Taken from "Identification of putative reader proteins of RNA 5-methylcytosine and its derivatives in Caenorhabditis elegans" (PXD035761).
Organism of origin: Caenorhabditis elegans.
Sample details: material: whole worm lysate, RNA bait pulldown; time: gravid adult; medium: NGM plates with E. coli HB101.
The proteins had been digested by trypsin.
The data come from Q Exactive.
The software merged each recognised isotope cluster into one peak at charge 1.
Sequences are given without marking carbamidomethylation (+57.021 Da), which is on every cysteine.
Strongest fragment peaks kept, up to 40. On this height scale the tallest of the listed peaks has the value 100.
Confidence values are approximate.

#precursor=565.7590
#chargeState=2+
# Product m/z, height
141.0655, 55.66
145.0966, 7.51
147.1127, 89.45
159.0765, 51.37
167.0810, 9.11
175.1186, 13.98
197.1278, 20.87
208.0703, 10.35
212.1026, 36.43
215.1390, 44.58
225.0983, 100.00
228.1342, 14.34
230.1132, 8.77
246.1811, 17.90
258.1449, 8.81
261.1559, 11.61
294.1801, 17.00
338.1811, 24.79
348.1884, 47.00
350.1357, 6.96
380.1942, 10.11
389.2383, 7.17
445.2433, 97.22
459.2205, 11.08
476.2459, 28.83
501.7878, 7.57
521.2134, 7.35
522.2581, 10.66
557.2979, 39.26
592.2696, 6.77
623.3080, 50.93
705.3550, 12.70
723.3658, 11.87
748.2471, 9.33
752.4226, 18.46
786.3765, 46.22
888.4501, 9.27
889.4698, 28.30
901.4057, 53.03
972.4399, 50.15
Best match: GTADYFQSNK (very strong, 99%)
Modifications: none | Formula: C49H71N13O18 | Monoisotopic mass: 1129.5040 Da | Error: -0.5 ppm | Matched intensity: 49% | Bonds covered: 8 of 9 | From protein: Multifunctional protein pyr-1 (pyr-1, Q18990) | Protein's organism: Caenorhabditis elegans | Measured neutral mass: 1129.503 Da | Stretches of unproven order: G1-T2
Fragment annotation: 147.1127 y1+, 261.1559 y2+, 348.1884 y3+, 476.2459 y4+, 623.3080 y5+, 786.3765 y6+, 901.4057 y7+, 972.4399 y8+, 159.0765 b2+, 230.1132 b3+, 459.2205 y4-NH3+, 141.0655 b2-H2O+, 212.1026 b3-H2O+, 350.1357 internal ADY